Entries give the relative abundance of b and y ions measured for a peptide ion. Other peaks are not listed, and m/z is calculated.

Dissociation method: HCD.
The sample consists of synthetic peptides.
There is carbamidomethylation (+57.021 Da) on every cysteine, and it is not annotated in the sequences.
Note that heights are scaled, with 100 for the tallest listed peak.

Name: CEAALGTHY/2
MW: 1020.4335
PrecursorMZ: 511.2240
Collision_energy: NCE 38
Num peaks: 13
182.081 8 y1
290.081 60 b2
295.650 1 y5^2
319.140 100 y2
361.118 50 b3
420.188 15 y3
420.687 1 b8^2
432.155 8 b4
477.209 36 y4
590.293 27 y5
661.330 21 y6
732.367 28 y7
861.410 4 y8

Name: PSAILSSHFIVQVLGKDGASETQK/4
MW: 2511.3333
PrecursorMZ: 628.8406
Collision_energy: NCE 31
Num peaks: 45
147.113 31 y1
185.092 46 b2
256.129 35 b3
275.171 9 y2
369.213 21 b4
376.219 22 y3
397.214 45 b8^2
470.748 51 b9^2
482.241 9 y9^2
482.297 10 b5
505.262 7 y4
510.751 27 y10^2
527.290 22 b10^2
567.293 23 y11^2
569.329 3 b6
576.824 25 b11^2
592.294 17 y5
616.828 21 y12^2
619.667 14 y17^3
640.854 62 b12^2
648.678 7 y18^3
656.361 7 b7
663.331 8 y6
677.688 26 y19^3
680.857 18 y13^2
690.388 19 b13^2
715.383 59 y20^3
720.352 36 y7
730.391 41 y14^2
753.078 30 y21^3
776.757 60 y22^3
786.933 47 y15^2
805.767 100 y23^3
835.379 56 y8
860.467 34 y16^2
928.997 9 y17^2
940.489 8 b9
963.474 9 y9
972.513 12 y18^2
1016.029 21 y19^2
1020.496 41 y10
1053.573 6 b10
1072.571 14 y20^2
1133.580 16 y11
1152.641 9 b11

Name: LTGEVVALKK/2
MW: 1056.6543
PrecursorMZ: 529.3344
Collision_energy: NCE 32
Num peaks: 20
147.113 10 y1
215.139 44 b2
272.160 1 b3
275.208 11 y2
329.237 1 y6^2
388.292 7 y3
393.758 2 y7^2
401.203 7 b4
422.269 18 y8^2
459.329 14 y4
472.792 43 y9^2
500.271 3 b5
558.397 23 y5
599.340 1 b6
657.466 22 y6
670.377 4 b7
783.461 1 b8
786.508 8 y7
843.530 100 y8
944.578 41 y9